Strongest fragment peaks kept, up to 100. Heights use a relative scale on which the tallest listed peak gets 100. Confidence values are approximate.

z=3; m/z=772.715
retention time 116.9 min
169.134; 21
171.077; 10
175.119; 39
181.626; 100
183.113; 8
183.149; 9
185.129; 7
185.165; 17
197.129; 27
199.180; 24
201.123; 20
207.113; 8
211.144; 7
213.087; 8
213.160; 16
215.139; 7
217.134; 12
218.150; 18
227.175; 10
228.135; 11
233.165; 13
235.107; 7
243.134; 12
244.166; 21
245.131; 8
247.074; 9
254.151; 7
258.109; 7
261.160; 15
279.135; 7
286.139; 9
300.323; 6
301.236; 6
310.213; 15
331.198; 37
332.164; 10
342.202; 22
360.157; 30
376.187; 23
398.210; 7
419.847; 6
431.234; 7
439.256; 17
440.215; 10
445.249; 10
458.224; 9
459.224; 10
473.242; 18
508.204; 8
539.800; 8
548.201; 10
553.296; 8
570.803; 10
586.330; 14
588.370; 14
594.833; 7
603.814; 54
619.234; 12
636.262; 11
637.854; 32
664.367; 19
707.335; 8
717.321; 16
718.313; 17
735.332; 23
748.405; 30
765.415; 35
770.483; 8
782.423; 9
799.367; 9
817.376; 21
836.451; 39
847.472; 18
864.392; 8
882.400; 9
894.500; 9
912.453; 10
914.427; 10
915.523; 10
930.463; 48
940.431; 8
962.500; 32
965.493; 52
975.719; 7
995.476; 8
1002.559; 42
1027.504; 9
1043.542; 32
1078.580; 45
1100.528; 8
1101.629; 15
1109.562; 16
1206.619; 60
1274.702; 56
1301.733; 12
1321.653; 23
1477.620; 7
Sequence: QSSFDAVFLDPFDVC[+57.0215]GLTVAK
Posterior probability: 99%
Modified residues: carbamidomethylation on C15; Monoisotopic mass: 2315.1144 Da; Stretches of unproven order: Q1-A6, G16-V19, A20-K21
Peak assignments:
201.123 y2-NH3
218.150 y2
286.139 int. DAV
360.157 int. DPF
376.187 int. FLD
459.224 int. PFDV
473.242 y9-NH3++
548.201 b5-NH3
588.370 y6
603.814 y11++
619.234 b6-NH3
636.262 b6
707.335 a7
717.321 b7-H2O
718.313 b7-NH3
735.332 b7
748.405 y7
847.472 y8
864.392 b8-H2O
882.400 b8
962.500 y9
995.476 b9
1109.562 y10
1206.619 y11
1321.653 y12
Probably mixed in: LIDMLSEAGLPVIEATSFVSPK, 3+, precursor 773.09. Ions: b2 227.175, y2 244.166, y3 331.198, b3 342.202, b5 586.330, y6 664.367, y7 765.415, y8 836.451, b9 930.463, y9 965.493, b10 1043.542, y10 1078.580, y12 1274.702

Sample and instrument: The biological material was derived from Cricetulus griseus. A non-antibody-producing CHO-K1GS cell line was grown in shake flasks to compare the proteome of exponential and stationary growth phases. Cells were harvested at 96 h (exponential, n = 4 flasks) and at 168 h (stationary, n = 4 flasks) after seeding. Digested with trypsin. Fragment spectra were generated by HCD and measured on Orbitrap Eclipse.